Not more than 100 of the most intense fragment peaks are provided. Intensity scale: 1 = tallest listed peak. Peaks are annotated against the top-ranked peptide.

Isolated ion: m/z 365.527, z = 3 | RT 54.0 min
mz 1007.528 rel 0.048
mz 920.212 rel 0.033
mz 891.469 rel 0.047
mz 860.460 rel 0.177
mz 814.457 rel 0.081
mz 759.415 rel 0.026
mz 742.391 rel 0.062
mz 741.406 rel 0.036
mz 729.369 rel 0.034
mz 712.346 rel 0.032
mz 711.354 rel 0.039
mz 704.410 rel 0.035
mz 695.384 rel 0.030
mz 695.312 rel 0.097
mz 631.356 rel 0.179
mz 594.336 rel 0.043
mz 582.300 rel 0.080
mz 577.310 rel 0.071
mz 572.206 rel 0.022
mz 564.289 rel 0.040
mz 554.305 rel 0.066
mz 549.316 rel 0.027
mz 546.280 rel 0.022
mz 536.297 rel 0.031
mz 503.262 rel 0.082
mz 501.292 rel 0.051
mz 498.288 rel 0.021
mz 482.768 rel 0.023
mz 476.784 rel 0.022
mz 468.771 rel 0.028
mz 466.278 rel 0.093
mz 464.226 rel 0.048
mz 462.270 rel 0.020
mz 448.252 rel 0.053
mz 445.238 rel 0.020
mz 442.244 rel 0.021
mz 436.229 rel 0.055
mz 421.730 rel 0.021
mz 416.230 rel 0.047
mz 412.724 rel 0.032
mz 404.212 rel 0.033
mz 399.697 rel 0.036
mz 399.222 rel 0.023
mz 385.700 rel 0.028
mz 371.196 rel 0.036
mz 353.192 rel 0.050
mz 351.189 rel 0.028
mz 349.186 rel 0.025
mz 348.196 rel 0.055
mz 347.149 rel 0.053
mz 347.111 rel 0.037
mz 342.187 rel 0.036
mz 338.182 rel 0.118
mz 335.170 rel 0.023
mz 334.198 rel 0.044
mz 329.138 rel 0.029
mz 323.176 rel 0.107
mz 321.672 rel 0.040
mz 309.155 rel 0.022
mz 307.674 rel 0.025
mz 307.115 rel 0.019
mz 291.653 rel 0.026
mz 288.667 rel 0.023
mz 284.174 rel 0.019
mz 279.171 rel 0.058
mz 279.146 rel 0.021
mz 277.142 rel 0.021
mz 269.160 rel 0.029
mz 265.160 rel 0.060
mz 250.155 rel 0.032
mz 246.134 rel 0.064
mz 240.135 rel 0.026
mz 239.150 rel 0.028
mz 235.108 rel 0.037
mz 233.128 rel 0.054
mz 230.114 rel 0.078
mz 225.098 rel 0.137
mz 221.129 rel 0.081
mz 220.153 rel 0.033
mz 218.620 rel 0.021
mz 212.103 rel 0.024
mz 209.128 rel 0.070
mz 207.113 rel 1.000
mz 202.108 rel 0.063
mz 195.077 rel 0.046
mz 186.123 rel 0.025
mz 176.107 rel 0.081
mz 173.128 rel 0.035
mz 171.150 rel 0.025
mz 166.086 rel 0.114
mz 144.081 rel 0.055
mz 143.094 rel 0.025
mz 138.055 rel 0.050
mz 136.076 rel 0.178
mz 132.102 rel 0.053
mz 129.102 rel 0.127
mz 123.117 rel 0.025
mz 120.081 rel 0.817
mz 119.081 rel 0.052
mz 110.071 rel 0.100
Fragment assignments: 166.086 (y1+ +F); 279.171 (y2+ +L); 416.230 (y3+ +H); 503.262 (y4+ +S); 631.356 (y5+ +K); 759.415 (y6+ +Q); 860.460 (y7+ +T); 1007.528 (y8+ +F); 235.108 (b2+ +SF); 741.406 (y6-H2O+); 742.391 (y6-NH3+); 421.730 (y7-H2O++); 399.697 (b7-H2O++); 207.113 (a2+); 212.103 (int(TQ-H2O)); 225.098 (int(SH)); 230.114 (int(TQ)); 338.182 (int(SHL)); 353.192 (int(KSH)); 445.238 (int(TQKS)); 466.278 (int(KSHL)); 110.071 (H immonium); 120.081 (F immonium)
Proposed sequence: SFTQKSHLF, probability 99%
Formula: C51H75N13O14; Calculated monoisotopic mass: 1093.5556 Da; Cleavages seen: 8 of 8; Protein: Zinc finger protein 175 (ZNF175, Q9Y473); Position in protein: 287-295

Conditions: The material is from Homo sapiens. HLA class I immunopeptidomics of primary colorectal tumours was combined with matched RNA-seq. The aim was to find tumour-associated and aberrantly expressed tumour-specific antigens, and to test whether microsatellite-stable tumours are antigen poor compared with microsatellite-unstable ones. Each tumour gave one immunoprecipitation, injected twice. Sample details: material: primary tumor tissue (large intestine); clinical group: colorectal adenocarcinoma; extract: HLA class I peptides (W6/32 immunoprecipitation). Keep in mind that nobody digested this sample with a protease before measuring it. MS instrument: Orbitrap Ascend.